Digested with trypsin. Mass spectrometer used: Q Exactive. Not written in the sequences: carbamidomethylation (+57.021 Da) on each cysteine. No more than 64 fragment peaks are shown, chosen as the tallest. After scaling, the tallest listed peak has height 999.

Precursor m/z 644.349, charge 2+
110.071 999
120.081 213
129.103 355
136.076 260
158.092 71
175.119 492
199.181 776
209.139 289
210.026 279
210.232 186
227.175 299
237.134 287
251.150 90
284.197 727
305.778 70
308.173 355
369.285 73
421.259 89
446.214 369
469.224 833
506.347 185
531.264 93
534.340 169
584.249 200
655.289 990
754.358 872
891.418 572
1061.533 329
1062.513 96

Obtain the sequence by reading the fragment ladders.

The precursor's neutral mass is 1286.683 Da, given m/z 644.349 and charge 2+.

y-ion ladder, read starting at the C-terminus, from H2O plus a proton (19.018):
y1 175.119: +156.101 = R
y3 469.224: +294.105 = a gap that could be F + M(+15.99), or M + Y
y4 584.249: +115.025 = D
y5 655.289: +71.040 = A
y6 754.358: +99.069 = V
y7 891.418: +137.060 = H
y9 1061.533: +170.115 = a gap that could be A + V, or G + L/I
Mass difference, last y ion to MH+: 226.16 = a mass that would fit L/I + L/I

b ladder (N-terminus first), start = proton (1.007):
b2 227.175: +226.168 = a mass that would fit L/I + L/I
b3 284.197: +57.022 = G
b5 534.340: +250.143 = a gap that could be H + L/I

Joining the ladders at b 284.197 and y 891.418: 113.08 = L/I

Combined: [226.168]GLHVAD[294.105]R. These steps give only the mass of each gap. Any L could be I.

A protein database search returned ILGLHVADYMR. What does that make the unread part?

IL weighs 226.168, for the gap of 226.168.
YM weighs 294.104, for the gap of 294.105.
The peptide's calculated mass is 1286.681 Da.

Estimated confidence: 0.99
Identified fragments:
175.12 → y1+
469.22 → y3+
584.25 → y4+
655.29 → y5+
754.36 → y6+
891.42 → y7+
446.21 → y7++
1061.53 → y9+
531.26 → y9++
227.18 → b2+
284.20 → b3+
534.34 → b5+
158.09 → y1-NH3+
199.18 → a2+
506.35 → a5+
209.14 → HV-CO internal
237.13 → HV internal
251.15 → LH internal
308.17 → GLH internal
421.26 → LGLH internal
110.07 → immonium H
136.08 → immonium Y